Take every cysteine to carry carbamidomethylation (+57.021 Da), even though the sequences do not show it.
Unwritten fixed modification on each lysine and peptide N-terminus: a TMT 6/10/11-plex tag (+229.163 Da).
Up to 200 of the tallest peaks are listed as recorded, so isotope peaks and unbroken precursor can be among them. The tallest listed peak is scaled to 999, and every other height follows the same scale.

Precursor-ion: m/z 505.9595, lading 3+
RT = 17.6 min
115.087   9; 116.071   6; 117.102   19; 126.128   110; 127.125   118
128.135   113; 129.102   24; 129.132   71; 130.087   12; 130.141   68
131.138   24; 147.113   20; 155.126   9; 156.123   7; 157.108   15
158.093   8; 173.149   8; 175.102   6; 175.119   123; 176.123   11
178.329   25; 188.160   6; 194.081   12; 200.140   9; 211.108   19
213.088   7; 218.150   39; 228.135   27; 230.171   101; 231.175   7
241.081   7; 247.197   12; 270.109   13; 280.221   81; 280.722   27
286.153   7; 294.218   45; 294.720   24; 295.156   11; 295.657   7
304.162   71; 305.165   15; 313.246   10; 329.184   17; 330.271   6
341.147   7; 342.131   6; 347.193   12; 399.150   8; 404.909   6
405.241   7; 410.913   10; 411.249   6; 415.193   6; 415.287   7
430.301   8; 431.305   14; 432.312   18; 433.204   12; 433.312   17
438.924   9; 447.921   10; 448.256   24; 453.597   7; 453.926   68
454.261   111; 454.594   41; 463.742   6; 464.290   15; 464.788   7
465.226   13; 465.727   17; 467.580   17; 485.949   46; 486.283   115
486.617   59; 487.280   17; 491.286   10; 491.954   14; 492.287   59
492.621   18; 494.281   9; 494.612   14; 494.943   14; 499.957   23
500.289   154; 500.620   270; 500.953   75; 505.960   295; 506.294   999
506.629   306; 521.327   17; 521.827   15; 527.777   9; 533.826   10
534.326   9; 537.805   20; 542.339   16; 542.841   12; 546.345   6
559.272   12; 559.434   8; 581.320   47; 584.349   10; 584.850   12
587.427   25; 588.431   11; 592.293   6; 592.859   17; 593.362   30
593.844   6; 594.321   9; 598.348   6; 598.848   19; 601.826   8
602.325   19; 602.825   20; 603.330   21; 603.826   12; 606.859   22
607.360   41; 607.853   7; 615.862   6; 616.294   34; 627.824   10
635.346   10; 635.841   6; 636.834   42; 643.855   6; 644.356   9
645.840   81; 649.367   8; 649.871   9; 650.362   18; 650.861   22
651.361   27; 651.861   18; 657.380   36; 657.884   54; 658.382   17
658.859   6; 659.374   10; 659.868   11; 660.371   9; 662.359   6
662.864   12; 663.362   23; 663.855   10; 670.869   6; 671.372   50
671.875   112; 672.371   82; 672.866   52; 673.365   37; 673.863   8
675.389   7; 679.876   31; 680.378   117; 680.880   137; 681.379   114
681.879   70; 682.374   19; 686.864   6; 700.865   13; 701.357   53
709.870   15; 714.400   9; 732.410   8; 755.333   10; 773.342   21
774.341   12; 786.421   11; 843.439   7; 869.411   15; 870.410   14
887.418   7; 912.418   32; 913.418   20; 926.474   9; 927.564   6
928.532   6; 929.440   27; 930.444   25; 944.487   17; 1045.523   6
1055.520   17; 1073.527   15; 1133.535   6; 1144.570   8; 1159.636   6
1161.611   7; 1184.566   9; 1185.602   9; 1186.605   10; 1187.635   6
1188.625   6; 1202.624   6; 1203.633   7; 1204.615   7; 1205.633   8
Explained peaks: 126.128 [reporter]; 127.125 [reporter]; 128.135 [reporter]; 129.132 [reporter]; 130.141 [reporter]; 131.138 [reporter]; 157.108 [y1-H2O]; 158.093 [y1-NH3]; 175.119 [y1]; 176.123 [y1 13C]; 230.171 [cleaved tag]; 231.175 [cleaved tag 13C]; 286.153 [y2-H2O]; 294.218 [b1 2+]; 294.720 [b1 2+ 13C]; 295.156 [y4 2+]; 295.657 [y4 2+ 13C]; 304.162 [y2]; 305.165 [y2 13C]; 341.147 [int PGGE]; 415.193 [y3-H2O]; 433.204 [y3]; 464.290 [b5 2+]; 464.788 [b5 2+ 13C]; 465.226 [y8 2+]; 499.957 [prec-H2O 3+]; 500.289 [prec-NH3 3+]; 500.620 [prec-NH3 3+ 13C]; 500.953 [prec-NH3 3+ 13C2]; 505.960 [prec 3+]; 533.826 [b6-NH3 2+]; 534.326 [b6-NH3 2+ 13C]; 542.339 [b6 2+]; 542.841 [b6 2+ 13C]; 559.434 [a1]; 587.427 [b1]; 588.431 [b1 13C]; 598.348 [b7-NH3 2+]; 606.859 [b7 2+]; 662.864 [b8-NH3 2+]; 912.418 [y8-NH3]; 913.418 [y8-NH3 13C]; 927.564 [b5]; 929.440 [y8]; 930.444 [y8 13C]
Sequences that fit:
1. KPGGEREER, probability 0.99
Modifications: only the fixed ones
Monoisotopic mass: 1514.8571 Da
Precursor error: -0.3 ppm
Matched intensity: 31%
Backbone bonds with an ion: 5 of 8
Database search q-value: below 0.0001
Source protein: Nucleolar transcription factor 1 (UBTF, P17480)
Protein positions: 470-478
Residues whose order the peaks leave open: P2-E5

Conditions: The sample derives from Homo sapiens. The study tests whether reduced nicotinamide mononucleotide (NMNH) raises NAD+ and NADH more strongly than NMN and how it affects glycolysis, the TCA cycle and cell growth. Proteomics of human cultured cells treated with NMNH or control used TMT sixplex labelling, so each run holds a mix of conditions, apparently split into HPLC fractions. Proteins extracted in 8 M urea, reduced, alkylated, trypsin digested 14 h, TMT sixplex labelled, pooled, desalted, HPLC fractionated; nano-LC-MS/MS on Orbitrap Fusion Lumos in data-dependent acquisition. Experimental condition: material: cultured cells. Cleavage enzyme: trypsin. These are HCD spectra acquired on Orbitrap Fusion Lumos.